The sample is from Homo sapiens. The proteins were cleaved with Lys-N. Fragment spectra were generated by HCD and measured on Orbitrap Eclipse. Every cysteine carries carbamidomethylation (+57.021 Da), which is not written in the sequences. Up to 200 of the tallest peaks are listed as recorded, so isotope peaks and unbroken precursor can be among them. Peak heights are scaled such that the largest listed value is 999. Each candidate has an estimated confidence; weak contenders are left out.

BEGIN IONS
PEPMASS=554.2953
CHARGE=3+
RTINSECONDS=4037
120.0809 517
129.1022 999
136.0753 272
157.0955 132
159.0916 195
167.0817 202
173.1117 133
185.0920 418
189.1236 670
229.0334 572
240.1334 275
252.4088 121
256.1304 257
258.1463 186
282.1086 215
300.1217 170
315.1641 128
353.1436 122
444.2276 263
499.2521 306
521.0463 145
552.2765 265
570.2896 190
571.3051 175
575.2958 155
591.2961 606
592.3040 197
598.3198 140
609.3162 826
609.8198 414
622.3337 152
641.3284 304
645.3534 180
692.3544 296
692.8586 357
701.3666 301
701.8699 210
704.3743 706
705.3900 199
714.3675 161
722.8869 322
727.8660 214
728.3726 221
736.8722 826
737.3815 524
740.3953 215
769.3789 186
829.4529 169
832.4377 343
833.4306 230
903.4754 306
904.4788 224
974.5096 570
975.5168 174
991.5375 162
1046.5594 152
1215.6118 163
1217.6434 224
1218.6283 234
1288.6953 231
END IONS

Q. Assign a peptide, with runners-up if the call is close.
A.
1) KEWFLQAAKDPSAVA, probability 0.99

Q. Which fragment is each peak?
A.
120.0809 immonium F
159.0916 immonium W
167.0817 internal PS-H2O
185.0920 internal PS
189.1236 y2
240.1334 b2-H2O
256.1304 internal PSA
258.1463 b2
282.1086 internal DPS-H2O
300.1217 internal DPS
444.2276 b3
575.2958 internal WFLQ
591.2961 b4
592.3040 b4 isotope
609.3162 b10^2+
609.8198 b10^2+ isotope
692.3544 b12-H2O^2+
692.8586 b12-NH3^2+
701.3666 b12^2+
701.8699 b12^2+ isotope
704.3743 b5
727.8660 b13-H2O^2+
728.3726 b13-NH3^2+
736.8722 b13^2+
740.3953 y8-H2O
829.4529 y9
832.4377 b6
903.4754 b7
904.4788 b7 isotope
974.5096 b8
975.5168 b8 isotope
1217.6434 b10

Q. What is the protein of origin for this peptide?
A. Glucose-6-phosphate isomerase (GPI, P06744), residues 226 to 240.

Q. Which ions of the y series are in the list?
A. y2 and y9.